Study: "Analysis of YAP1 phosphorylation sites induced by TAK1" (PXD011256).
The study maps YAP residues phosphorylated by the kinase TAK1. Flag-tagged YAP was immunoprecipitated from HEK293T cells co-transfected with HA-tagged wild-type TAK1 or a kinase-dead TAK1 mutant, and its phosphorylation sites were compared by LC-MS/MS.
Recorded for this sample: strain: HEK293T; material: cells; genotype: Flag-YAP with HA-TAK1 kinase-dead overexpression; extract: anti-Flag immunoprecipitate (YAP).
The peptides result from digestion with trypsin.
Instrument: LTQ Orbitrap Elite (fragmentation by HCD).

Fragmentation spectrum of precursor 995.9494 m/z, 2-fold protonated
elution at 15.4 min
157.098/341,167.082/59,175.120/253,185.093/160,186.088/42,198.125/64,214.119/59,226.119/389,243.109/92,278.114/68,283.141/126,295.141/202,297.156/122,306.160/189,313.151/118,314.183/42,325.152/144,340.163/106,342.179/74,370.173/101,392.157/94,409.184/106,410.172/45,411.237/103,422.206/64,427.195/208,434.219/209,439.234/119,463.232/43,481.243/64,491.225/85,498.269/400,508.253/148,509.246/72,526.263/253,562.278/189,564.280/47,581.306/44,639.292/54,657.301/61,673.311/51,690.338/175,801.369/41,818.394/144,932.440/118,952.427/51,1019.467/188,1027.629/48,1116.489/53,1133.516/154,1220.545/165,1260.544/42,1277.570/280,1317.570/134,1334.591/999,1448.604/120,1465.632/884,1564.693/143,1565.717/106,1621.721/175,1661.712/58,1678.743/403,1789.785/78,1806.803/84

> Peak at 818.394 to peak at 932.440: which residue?
That is a gap of 114.046, so it matches asparagine (N) (residue mass 114.043).

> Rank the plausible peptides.
SPQGGVMGGSNSNQQQQMR (99%)

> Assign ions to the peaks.
a2 157.098 | b2-H2O 167.082 | y1 175.120 | b2 185.093 | internal QG 186.088 | internal PQ-CO 198.125 | internal GGV 214.119 | internal PQ 226.119 | internal NQ 243.109 | internal PQG 283.141 | b3-H2O 295.141 | y2 306.160 | b3 313.151 | internal PQGG 340.163 | a4 342.179 | b4 370.173 | b5-H2O 409.184 | b5-NH3 410.172 | b5 427.195 | y3 434.219 | internal PQGGV 439.234 | a6 498.269 | b6-H2O 508.253 | b6 526.263 | y4 562.278 | y11++ 639.292 | b7 657.301 | y5-NH3 673.311 | y5 690.338 | y6-NH3 801.369 | y6 818.394 | y7 932.440 | y18++ 952.427 | y8 1019.467 | y9-NH3 1116.489 | y9 1133.516 | y10 1220.545 | y11-NH3 1260.544 | y11 1277.570 | y12-NH3 1317.570 | y12 1334.591 | y13-NH3 1448.604 | y13 1465.632 | y14 1564.693 | y15 1621.721 | y16-NH3 1661.712 | y16 1678.743 | y17-NH3 1789.785 | y17 1806.803